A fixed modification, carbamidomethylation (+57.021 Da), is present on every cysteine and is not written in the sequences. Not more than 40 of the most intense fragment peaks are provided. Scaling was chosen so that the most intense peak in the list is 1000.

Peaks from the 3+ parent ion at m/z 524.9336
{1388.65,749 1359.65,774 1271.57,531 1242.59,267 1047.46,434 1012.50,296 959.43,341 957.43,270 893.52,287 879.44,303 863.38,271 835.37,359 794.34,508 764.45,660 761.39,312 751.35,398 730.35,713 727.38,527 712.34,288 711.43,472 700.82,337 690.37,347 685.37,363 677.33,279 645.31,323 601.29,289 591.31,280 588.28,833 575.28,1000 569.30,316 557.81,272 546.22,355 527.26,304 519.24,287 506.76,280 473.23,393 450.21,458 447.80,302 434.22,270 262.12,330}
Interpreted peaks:
575.28: y6
712.34: y7
645.31: y11²⁺
1388.65: y12
730.35: y13²⁺
1271.57: y11-H2O
Sequence: IAVDYLWHGNADAK
ID confidence: 0.90
Close rivals: none in contention
Modified residues: none; Residues whose order the peaks leave open: D4-W7, G9-K14

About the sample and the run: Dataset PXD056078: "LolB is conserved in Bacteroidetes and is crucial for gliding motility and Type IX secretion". The sample material stems from Flavobacterium johnsoniae. Protein cleavage by trypsin. The instrument was timsTOF Pro.